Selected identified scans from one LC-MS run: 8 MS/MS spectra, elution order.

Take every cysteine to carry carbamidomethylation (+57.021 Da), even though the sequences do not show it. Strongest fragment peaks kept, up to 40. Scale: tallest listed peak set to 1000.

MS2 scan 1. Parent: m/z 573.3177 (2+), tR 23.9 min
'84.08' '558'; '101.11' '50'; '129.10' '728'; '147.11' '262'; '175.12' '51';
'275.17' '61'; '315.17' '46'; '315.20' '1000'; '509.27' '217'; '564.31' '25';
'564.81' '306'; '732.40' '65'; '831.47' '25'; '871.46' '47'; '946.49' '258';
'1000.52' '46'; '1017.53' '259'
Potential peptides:
- KADVTRAEGAK | almost certain
Calculated mass: 1144.6200 Da; Error: +0.7 ppm; Source protein: SPFH domain/Band 7 family protein (PP_4834, Q88DJ1); Position in protein: 185-195
Interpreted peaks:
'84.08' '558' <immonium K-NH3>; '101.11' '50' <a(1)>; '129.10' '728' <y(1)-H2O>; '147.11' '262' <y(1)>; '175.12' '51' <?>;
'275.17' '61' <y(3)>; '315.17' '46' <b(3)>; '315.20' '1000' <?>; '509.27' '217' <y(10) 2+>; '564.31' '25' <parent-H2O 2+>;
'564.81' '306' <parent-NH3 2+>; '732.40' '65' <y(7)>; '831.47' '25' <y(8)>; '871.46' '47' <b(8)>; '946.49' '258' <y(9)>;
'1000.52' '46' <y(10)-NH3>; '1017.53' '259' <y(10)>

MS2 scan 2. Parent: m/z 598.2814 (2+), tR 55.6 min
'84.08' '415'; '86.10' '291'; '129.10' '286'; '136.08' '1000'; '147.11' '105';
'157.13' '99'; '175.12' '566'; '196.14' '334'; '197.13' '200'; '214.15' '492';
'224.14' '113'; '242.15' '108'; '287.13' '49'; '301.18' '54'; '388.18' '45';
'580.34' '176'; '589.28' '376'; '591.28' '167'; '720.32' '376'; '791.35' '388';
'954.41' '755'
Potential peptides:
- QIYAEETEGR | almost certain
Calculated mass: 1194.5517 Da; Error: -2.9 ppm; Source protein: KAP NTPase domain-containing protein (PP_1936, Q88LJ5); Position in protein: 477-486
Interpreted peaks:
'84.08' '415' <?>; '86.10' '291' <immonium L/I>; '129.10' '286' <?>; '136.08' '1000' <immonium Y>; '147.11' '105' <?>;
'157.13' '99' <?>; '175.12' '566' <y(1)>; '196.14' '334' <?>; '197.13' '200' <?>; '214.15' '492' <a(2)>;
'224.14' '113' <b(2)-H2O>; '242.15' '108' <b(2)>; '287.13' '49' <y(5)-H2O 2+>; '301.18' '54' <?>; '388.18' '45' <b(3)-NH3>;
'580.34' '176' <?>; '589.28' '376' <parent-H2O 2+>; '591.28' '167' <y(5)>; '720.32' '376' <y(6)>; '791.35' '388' <y(7)>;
'954.41' '755' <y(8)>

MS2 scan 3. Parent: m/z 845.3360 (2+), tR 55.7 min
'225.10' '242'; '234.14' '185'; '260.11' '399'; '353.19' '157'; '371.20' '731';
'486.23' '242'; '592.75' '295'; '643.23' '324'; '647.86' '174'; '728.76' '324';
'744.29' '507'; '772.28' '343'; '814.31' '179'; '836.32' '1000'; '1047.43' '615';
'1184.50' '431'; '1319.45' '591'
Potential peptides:
- MAGMDHGNMAGMDHSK | almost certain
Calculated mass: 1688.6528 Da; Error: +2.8 ppm; Source protein: Copper resistance protein A (copA-II, Q88C03)
Interpreted peaks:
'225.10' '242' <internal HS>; '234.14' '185' <y(2)>; '260.11' '399' <b(3)>; '353.19' '157' <y(3)-H2O>; '371.20' '731' <y(3)>;
'486.23' '242' <y(4)>; '592.75' '295' <y(11) 2+>; '643.23' '324' <b(6)>; '647.86' '174' <?>; '728.76' '324' <b(14) 2+>;
'744.29' '507' <y(14) 2+>; '772.28' '343' <b(15) 2+>; '814.31' '179' <b(8)>; '836.32' '1000' <parent-H2O 2+>; '1047.43' '615' <y(10)>;
'1184.50' '431' <y(11)>; '1319.45' '591' <b(13)>

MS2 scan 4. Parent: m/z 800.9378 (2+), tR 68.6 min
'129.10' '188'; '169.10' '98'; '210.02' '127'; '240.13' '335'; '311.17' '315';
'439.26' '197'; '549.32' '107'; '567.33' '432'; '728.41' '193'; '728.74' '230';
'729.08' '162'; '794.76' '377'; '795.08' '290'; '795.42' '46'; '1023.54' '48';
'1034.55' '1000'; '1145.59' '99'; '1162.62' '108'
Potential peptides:
- APAAKQPVLESYQAK | highly likely
Calculated mass: 1599.8621 Da; Error: -0.6 ppm; Source protein: DUF2059 domain-containing protein (PP_1756, Q88M19); Position in protein: 64-78
Interpreted peaks:
'129.10' '188' <y(1)-H2O>; '169.10' '98' <b(2)>; '210.02' '127' <?>; '240.13' '335' <b(3)>; '311.17' '315' <b(4)>;
'439.26' '197' <b(5)>; '549.32' '107' <b(6)-H2O>; '567.33' '432' <b(6)>; '728.41' '193' <?>; '728.74' '230' <?>;
'729.08' '162' <?>; '794.76' '377' <?>; '795.08' '290' <?>; '795.42' '46' <?>; '1023.54' '48' <?>;
'1034.55' '1000' <y(9)>; '1145.59' '99' <y(10)-NH3>; '1162.62' '108' <y(10)>

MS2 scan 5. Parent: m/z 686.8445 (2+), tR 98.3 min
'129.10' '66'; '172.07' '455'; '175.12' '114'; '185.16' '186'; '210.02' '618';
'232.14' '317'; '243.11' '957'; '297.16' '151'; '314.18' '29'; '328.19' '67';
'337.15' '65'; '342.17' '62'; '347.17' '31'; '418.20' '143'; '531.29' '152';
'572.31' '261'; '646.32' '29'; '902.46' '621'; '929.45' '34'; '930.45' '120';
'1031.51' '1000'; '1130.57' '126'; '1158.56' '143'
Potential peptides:
- GNAVEGSNLLADGR | almost certain
Calculated mass: 1371.6743 Da; Error: +0.1 ppm; Source protein: Metal-pseudopaline receptor CntO (PP_3155, Q88I46); Position in protein: 325-338
Interpreted peaks:
'129.10' '66' <?>; '172.07' '455' <b(2)>; '175.12' '114' <y(1)>; '185.16' '186' <?>; '210.02' '618' <?>;
'232.14' '317' <y(2)>; '243.11' '957' <b(3)>; '297.16' '151' <?>; '314.18' '29' <a(4)>; '328.19' '67' <?>;
'337.15' '65' <?>; '342.17' '62' <b(4)>; '347.17' '31' <y(3)>; '418.20' '143' <y(4)>; '531.29' '152' <y(5)>;
'572.31' '261' <?>; '646.32' '29' <?>; '902.46' '621' <y(9)>; '929.45' '34' <?>; '930.45' '120' <?>;
'1031.51' '1000' <y(10)>; '1130.57' '126' <y(11)>; '1158.56' '143' <?>

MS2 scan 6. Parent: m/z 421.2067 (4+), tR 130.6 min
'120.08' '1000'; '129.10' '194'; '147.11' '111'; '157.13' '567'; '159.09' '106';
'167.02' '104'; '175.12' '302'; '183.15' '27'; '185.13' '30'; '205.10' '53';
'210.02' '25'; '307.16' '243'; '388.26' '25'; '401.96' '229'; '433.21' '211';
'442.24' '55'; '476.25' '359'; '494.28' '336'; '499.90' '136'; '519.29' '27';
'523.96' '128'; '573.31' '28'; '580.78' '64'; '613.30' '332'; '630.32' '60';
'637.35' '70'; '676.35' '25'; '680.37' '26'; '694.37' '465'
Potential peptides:
- AIAEHFDWVHSVDR | highly likely
Calculated mass: 1680.8009 Da; Error: -1.9 ppm; Source protein: Pyridoxal phosphate homeostasis protein (PP_5094, Q88CT6); Position in protein: 89-102
Interpreted peaks:
'120.08' '1000' <immonium F>; '129.10' '194' <?>; '147.11' '111' <?>; '157.13' '567' <a(2)>; '159.09' '106' <immonium W>;
'167.02' '104' <?>; '175.12' '302' <y(1)>; '183.15' '27' <?>; '185.13' '30' <b(2)>; '205.10' '53' <?>;
'210.02' '25' <?>; '307.16' '243' <y(5) 2+>; '388.26' '25' <?>; '401.96' '229' <?>; '433.21' '211' <y(10) 3+>;
'442.24' '55' <?>; '476.25' '359' <y(4)>; '494.28' '336' <?>; '499.90' '136' <y(12) 3+>; '519.29' '27' <?>;
'523.96' '128' <?>; '573.31' '28' <?>; '580.78' '64' <y(9) 2+>; '613.30' '332' <y(5)>; '630.32' '60' <?>;
'637.35' '70' <?>; '676.35' '25' <?>; '680.37' '26' <?>; '694.37' '465' <?>

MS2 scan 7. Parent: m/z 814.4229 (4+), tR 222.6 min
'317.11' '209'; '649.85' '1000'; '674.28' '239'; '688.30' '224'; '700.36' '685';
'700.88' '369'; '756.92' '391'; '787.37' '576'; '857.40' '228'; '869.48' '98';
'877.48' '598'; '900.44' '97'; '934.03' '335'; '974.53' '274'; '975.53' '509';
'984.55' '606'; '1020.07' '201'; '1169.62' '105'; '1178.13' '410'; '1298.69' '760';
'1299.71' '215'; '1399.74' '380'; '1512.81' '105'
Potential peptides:
- LVDACDLISNDATLQIITPKDEEGLEIIR | highly likely
Calculated mass: 3253.6752 Da; Error: -3.9 ppm; Source protein: Threonine--tRNA ligase (thrS, Q88K27); Position in protein: 44-72
Interpreted peaks:
'317.11' '209' <internal SND>; '649.85' '1000' <y(11) 2+>; '674.28' '239' <b(6)>; '688.30' '224' <?>; '700.36' '685' <y(12) 2+>;
'700.88' '369' <?>; '756.92' '391' <y(13) 2+>; '787.37' '576' <b(7)>; '857.40' '228' <?>; '869.48' '98' <?>;
'877.48' '598' <y(15) 2+>; '900.44' '97' <b(8)>; '934.03' '335' <y(16) 2+>; '974.53' '274' <?>; '975.53' '509' <y(17)-H2O 2+>;
'984.55' '606' <y(17) 2+>; '1020.07' '201' <y(18) 2+>; '1169.62' '105' <y(21)-NH3 2+>; '1178.13' '410' <y(21) 2+>; '1298.69' '760' <y(11)>;
'1299.71' '215' <?>; '1399.74' '380' <y(12)>; '1512.81' '105' <y(13)>

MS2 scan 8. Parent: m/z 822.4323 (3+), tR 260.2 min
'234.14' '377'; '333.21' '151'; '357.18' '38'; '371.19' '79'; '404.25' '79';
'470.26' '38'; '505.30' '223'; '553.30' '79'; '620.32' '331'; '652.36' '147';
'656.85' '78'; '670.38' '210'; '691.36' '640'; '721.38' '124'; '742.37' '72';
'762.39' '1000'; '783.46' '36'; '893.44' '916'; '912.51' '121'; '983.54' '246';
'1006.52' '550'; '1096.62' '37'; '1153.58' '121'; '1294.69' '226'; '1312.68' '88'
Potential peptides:
- LGAEVTVLEALDTFLMAADTAVSK | almost certain
Calculated mass: 2464.2771 Da; Error: -0.8 ppm
Interpreted peaks:
'234.14' '377' <y(2)>; '333.21' '151' <y(3)>; '357.18' '38' <internal GAEV>; '371.19' '79' <b(4)>; '404.25' '79' <y(4)>;
'470.26' '38' <b(5)>; '505.30' '223' <y(5)>; '553.30' '79' <b(6)-H2O>; '620.32' '331' <y(6)>; '652.36' '147' <b(7)-H2O>;
'656.85' '78' <?>; '670.38' '210' <b(7)>; '691.36' '640' <y(7)>; '721.38' '124' <?>; '742.37' '72' <?>;
'762.39' '1000' <y(8)>; '783.46' '36' <b(8)>; '893.44' '916' <y(9)>; '912.51' '121' <b(9)>; '983.54' '246' <b(10)>;
'1006.52' '550' <y(10)>; '1096.62' '37' <b(11)>; '1153.58' '121' <y(11)>; '1294.69' '226' <b(13)-H2O>; '1312.68' '88' <b(13)>

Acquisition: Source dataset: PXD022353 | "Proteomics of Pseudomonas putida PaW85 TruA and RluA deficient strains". This sample is of Pseudomonas putida KT2440 origin. Proteins were cut into peptides with trypsin. The experiment used LTQ Orbitrap XL as its mass spectrometer.